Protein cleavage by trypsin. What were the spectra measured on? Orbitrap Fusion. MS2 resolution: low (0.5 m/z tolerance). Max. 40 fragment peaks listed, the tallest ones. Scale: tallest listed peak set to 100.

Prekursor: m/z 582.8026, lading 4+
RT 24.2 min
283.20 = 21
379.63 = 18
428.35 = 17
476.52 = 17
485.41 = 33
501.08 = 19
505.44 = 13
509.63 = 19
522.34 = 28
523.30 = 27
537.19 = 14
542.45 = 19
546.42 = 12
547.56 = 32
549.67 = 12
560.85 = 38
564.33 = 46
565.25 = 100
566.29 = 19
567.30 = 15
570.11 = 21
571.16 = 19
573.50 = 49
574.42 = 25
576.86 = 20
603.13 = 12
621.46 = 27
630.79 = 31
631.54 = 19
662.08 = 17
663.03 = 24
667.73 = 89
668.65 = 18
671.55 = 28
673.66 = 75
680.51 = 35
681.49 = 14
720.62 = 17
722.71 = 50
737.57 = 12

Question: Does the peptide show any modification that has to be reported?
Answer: No modification to report.

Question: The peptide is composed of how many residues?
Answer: It has 19 residues.

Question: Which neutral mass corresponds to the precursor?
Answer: M = (m/z − 1.00728) × 4 = 2327.181 Da.

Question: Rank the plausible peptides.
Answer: YFQHLLGKQEDNPHVALYR
Confidence in the match: very high

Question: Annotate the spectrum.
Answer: a2 = 283.20, y7++ = 428.35, y4 = 522.34, y14+++ = 547.56, y5 = 621.46, y16+++ = 630.79, y11++ or b11-H2O++ = 671.55, y17+++ = 673.66, b11++ = 680.51, y18+++ = 722.71, b12++ = 737.57